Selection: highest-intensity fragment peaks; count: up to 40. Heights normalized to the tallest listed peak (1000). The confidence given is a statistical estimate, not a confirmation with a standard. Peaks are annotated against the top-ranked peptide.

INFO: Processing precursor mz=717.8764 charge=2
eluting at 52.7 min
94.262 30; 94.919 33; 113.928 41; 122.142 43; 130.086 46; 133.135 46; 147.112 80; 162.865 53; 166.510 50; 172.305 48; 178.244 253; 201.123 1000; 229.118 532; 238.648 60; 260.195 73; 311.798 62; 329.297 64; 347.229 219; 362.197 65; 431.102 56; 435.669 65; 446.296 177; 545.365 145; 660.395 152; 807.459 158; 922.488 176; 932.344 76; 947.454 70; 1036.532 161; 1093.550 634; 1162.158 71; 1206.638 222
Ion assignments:
147.112: y1
260.195: y2
347.229: y3
446.296: y4
545.365: y5
660.395: y6
807.459: y7
922.488: y8
1036.532: y9
1093.550: y10
1206.638: y11
229.118: b2
130.086: y1-NH3
201.123: a2
Likeliest peptide: DILGNDFDVVSLK
Confidence: confident
Elemental formula: C64H103N15O22; Precursor error: -1.4 ppm; Cleavages seen: 11 of 12; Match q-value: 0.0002; Residues the ladder does not order: D1-I2

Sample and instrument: The specimen is from Prevotella intermedia ATCC 25611 = DSM 20706. Conditions of this sample: strain: ATCC 25611; medium: brain-heart infusion and tryptic soy broth with hemin, vitamin K and cysteine; time: 24 h growth. The proteins underwent trypsin digestion. Precursors were fragmented using HCD; instrument: Orbitrap Fusion Lumos.